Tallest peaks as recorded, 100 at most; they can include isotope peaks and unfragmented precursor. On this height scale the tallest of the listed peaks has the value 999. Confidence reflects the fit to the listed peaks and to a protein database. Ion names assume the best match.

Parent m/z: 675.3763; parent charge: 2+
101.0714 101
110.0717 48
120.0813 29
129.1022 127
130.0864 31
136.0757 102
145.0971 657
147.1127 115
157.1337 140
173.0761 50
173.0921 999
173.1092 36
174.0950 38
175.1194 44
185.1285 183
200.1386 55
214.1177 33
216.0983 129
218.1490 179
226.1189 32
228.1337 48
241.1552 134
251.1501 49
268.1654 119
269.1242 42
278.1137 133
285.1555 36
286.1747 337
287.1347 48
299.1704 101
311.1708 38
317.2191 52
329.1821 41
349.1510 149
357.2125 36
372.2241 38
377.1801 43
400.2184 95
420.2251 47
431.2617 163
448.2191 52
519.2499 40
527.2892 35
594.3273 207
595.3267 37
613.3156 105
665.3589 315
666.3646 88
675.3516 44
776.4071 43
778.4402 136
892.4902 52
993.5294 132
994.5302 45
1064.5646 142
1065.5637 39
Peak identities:
147.1127	y1+
218.1490	y2+
317.2191	y3+
431.2617	y4+
594.3273	y5+
665.3589	y6+
778.4402	y7+
892.4902	y8+
993.5294	y9+
1064.5646	y10+
173.0921	b2+
286.1747	b3+
357.2125	b4+
129.1022	y1-H2O+
130.0864	y1-NH3+
200.1386	y2-H2O+
268.1654	b3-H2O+
145.0971	a2+
157.1337	internal AL-CO
185.1285	internal AL
214.1177	internal NV
216.0983	internal TN
228.1337	internal NI
269.1242	internal ATN-H2O
278.1137	internal YN
285.1555	internal NVA
287.1347	internal ATN
299.1704	internal NIA
311.1708	internal TNI-H2O
329.1821	internal TNI
349.1510	internal AYN
377.1801	internal YNV
400.2184	internal LATN
448.2191	internal AYNV
136.0757	imm. Y
174.0950	b2+ isotope
595.3267	y5+ isotope
666.3646	y6+ isotope
994.5302	y9+ isotope
1065.5637	y10+ isotope
Peptide candidates:
- TALATNIAYNVAK, 0.99
Elemental formula: C60H100N16O19
Theoretical neutral mass: 1348.7351 Da
Error: +2.2 ppm
Backbone bonds with an ion: 11 of 12
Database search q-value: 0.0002
Measured neutral mass: 1348.738 Da
Order taken from the database: T1-A2

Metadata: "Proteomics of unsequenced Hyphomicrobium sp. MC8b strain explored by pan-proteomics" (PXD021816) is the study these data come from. Source organism: Hyphomicrobium sp. MC8b. Recorded for this sample: strain: MC8b; material: cells; medium: mineral minimal medium; time: exponential phase; genome: PRJEB40967. enzyme=trypsin. Instrument: Q Exactive HF.